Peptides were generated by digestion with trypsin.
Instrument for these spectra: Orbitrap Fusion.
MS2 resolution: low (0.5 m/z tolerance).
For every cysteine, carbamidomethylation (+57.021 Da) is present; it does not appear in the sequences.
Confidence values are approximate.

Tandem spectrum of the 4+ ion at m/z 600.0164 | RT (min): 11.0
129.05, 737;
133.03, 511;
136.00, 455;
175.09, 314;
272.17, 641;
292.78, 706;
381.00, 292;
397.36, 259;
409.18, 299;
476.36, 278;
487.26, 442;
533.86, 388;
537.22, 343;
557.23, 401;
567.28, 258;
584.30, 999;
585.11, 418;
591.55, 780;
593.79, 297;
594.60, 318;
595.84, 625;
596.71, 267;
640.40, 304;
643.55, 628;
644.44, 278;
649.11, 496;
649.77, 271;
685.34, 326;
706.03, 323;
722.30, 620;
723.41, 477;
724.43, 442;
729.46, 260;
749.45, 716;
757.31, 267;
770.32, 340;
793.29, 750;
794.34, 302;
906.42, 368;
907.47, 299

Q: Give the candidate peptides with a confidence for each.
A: EKHPDGESACGYCLAGQQHPR [0.99]

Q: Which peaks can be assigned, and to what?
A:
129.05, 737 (unassigned);
133.03, 511 (unassigned);
136.00, 455 (immonium Y);
175.09, 314 (y1);
272.17, 641 (y2);
292.78, 706 (unassigned);
381.00, 292 (unassigned);
397.36, 259 (b7++ or y7++);
409.18, 299 (y3);
476.36, 278 (b9++);
487.26, 442 (unassigned);
533.86, 388 (y9++);
537.22, 343 (y4);
557.23, 401 (unassigned);
567.28, 258 (unassigned);
584.30, 999 (unassigned);
585.11, 418 (unassigned);
591.55, 780 (unassigned);
593.79, 297 (unassigned);
594.60, 318 (unassigned);
595.84, 625 (p-H2O++++);
596.71, 267 (unassigned);
640.40, 304 (unassigned);
643.55, 628 (y11++);
644.44, 278 (unassigned);
649.11, 496 (unassigned);
649.77, 271 (unassigned);
685.34, 326 (unassigned);
706.03, 323 (unassigned);
722.30, 620 (y6);
723.41, 477 (unassigned);
724.43, 442 (unassigned);
729.46, 260 (unassigned);
749.45, 716 (unassigned);
757.31, 267 (unassigned);
770.32, 340 (unassigned);
793.29, 750 (b7 or y7);
794.34, 302 (unassigned);
906.42, 368 (y8);
907.47, 299 (unassigned)

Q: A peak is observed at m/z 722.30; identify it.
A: Peak m/z 722.30 -> y6: the last 6 residues (GQQHPR), charge 1+.

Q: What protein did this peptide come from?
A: Zinc finger protein 2 (zfh2, P28167, Drosophila melanogaster), residues 580 to 600.

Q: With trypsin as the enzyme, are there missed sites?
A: Missed after K2; count 1.

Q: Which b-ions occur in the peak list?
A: b9.